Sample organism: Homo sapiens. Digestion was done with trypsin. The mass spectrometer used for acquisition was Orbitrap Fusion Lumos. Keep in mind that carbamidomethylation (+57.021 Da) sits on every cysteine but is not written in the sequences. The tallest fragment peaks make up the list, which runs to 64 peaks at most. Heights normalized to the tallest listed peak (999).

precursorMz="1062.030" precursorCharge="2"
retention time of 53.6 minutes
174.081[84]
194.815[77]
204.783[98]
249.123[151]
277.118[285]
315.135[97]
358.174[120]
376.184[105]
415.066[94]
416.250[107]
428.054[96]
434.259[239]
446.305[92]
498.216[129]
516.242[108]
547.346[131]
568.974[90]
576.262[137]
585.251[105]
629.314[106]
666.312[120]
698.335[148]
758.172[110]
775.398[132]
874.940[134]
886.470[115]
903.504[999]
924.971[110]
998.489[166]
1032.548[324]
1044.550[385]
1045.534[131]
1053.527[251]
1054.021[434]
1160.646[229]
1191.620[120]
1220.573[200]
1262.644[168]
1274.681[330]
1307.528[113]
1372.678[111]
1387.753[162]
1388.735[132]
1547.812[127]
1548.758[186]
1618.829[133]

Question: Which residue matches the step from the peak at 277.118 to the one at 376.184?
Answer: gap=99.066; residue=valine (V); residue mass=99.068

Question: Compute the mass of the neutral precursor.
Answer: First m/z − 1.00728, then × 2: 2122.045 Da.

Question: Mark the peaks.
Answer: 416.250 y4 | 903.504 y8 | 1032.548 y9 | 1160.646 y10 | 1274.681 y11 | 1387.753 y12 | 1547.812 y13 | 1618.829 y14 | 277.118 b2 | 376.184 b3 | 576.262 b5 | 1220.573 b10 | 886.470 y8-NH3 | 358.174 b3-H2O | 249.123 a2 | 1053.527 prec-NH3++ | 1054.021 prec-NH3++ 13C

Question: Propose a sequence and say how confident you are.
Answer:
  EFVEACLNKEPSFRPTAK 99%

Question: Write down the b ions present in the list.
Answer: b2, b3, b5 and b10.

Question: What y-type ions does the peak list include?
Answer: y4, y8, y9, y10, y11, y12, y13 and y14.

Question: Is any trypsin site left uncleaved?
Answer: n = 1; after K9.

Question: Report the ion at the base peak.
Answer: The peak at m/z 903.504 is y8: the last 8 residues (PSFRPTAK), charge 1+.